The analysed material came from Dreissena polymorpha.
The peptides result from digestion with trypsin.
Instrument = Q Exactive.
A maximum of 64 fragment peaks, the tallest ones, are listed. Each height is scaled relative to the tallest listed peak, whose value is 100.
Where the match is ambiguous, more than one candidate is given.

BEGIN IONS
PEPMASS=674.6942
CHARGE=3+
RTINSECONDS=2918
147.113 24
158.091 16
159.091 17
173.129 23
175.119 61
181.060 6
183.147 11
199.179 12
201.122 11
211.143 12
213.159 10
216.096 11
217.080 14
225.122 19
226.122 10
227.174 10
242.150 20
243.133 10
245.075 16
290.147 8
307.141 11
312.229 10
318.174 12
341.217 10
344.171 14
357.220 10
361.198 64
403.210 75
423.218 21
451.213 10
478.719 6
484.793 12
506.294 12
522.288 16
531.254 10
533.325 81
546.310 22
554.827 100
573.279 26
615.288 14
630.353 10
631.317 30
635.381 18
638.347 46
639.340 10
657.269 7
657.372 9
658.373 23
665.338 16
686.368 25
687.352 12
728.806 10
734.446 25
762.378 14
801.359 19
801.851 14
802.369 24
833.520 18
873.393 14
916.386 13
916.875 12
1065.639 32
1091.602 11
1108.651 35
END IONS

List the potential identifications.
AKRDESDATSQVVIVFEK (90%)

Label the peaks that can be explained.
y(1) = 147.113; y(3) = 423.218; y(4) = 522.288; y(5) = 635.381; y(6) = 734.446; y(7) = 833.520; b(6) = 687.352; b(6)²⁺ = 344.171; b(7) = 802.369; b(8) = 873.393; b(10)²⁺ = 531.254; b(9)-H2O²⁺ = 478.719

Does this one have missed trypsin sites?
2 found, after K2 and R3.

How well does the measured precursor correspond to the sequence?
The error is +8.8 ppm, given a calculated m/z of 674.6883.

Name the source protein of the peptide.
CYTH domain-containing protein (DPMN_175739, A0A9D4E7V0), residues 283 to 300.